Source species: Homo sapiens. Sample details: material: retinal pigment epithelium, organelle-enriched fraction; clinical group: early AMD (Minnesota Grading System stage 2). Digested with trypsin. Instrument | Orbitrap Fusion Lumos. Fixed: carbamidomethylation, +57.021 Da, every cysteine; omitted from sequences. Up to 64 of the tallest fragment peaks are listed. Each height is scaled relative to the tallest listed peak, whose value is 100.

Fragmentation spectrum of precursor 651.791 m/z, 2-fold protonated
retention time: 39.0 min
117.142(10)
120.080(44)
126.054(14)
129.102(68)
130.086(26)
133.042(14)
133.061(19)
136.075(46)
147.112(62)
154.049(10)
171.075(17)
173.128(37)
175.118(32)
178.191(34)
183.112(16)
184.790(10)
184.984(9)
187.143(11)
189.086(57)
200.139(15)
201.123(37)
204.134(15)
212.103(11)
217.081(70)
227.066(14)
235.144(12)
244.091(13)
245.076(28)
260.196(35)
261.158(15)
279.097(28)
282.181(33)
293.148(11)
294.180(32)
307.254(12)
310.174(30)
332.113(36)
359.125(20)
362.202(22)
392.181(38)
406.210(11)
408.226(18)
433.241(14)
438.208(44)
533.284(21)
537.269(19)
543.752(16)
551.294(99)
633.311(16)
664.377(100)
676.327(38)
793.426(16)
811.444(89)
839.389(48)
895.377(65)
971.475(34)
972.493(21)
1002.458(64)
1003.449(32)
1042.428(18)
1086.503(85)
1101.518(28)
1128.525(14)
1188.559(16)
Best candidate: SEDCFILD[-18.0106]HGK [fairly high, 90%]
Molecular formula: C56H83N15O19S | Matched intensity: 46% | Bond coverage: 8 of 10 | Stretches of unproven order: S1-E2, D8-H9
Labelled peaks: 147.11: y1, 204.13: y2, 438.21: y4, 551.29: y5, 664.38: y6, 811.44: y7, 971.48: y8, 1086.50: y9, 543.75: y9++, 217.08: b2, 129.10: y1-H2O, 130.09: y1-NH3, 533.28: y5-H2O, 793.43: y7-H2O, 189.09: a2, 227.07: int(ED-H2O), 245.08: int(ED), 261.16: int(FI), 120.08: Imm-F, 133.04: Imm-C(cam)